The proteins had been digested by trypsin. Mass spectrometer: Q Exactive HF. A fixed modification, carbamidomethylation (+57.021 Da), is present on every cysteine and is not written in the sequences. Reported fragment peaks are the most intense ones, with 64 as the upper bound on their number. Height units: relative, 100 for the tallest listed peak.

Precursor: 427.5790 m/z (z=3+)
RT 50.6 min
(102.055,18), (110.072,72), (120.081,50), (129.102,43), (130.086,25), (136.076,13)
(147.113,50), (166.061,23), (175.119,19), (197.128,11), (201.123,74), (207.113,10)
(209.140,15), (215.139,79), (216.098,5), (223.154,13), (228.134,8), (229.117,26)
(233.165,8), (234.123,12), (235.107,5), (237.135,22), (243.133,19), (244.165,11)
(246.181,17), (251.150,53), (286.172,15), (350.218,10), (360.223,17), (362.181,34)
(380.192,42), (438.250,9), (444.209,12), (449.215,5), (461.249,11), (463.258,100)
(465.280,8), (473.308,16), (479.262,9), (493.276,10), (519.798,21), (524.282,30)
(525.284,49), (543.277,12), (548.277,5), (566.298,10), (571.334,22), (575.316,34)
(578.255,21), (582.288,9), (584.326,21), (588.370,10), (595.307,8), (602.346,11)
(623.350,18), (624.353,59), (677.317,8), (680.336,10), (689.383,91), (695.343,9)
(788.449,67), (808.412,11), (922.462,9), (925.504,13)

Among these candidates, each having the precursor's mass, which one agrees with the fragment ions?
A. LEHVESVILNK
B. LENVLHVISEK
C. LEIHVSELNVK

Answer: C (LEIHVSELNVK). Ion matches (b and y): 8 for A, 4 for B and 15 for C.

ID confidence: 0.99
Assignments: Imm-E at 102.055; Imm-H at 110.072; y1-18 at 129.102; y1-17 at 130.086; y1 at 147.113; internal HV-28 at 209.140; a2 at 215.139; internal IH-28 at 223.154; internal LN at 228.134; internal HV at 237.135; b2 at 243.133; y2 at 246.181; internal IH at 251.150; internal IHV at 350.218; y3 at 360.223; internal EIH-18 at 362.181; internal EIH at 380.192; internal SELN at 444.209; b8^2 at 461.249; y8^2 at 463.258; a4 at 465.280; y4 at 473.308; internal EIHV at 479.262; b4 at 493.276; y9^2 at 519.798; y10-18^2 at 575.316; y10^2 at 584.326; y5 at 602.346; y6 at 689.383; y7 at 788.449; b7 at 808.412; y8 at 925.504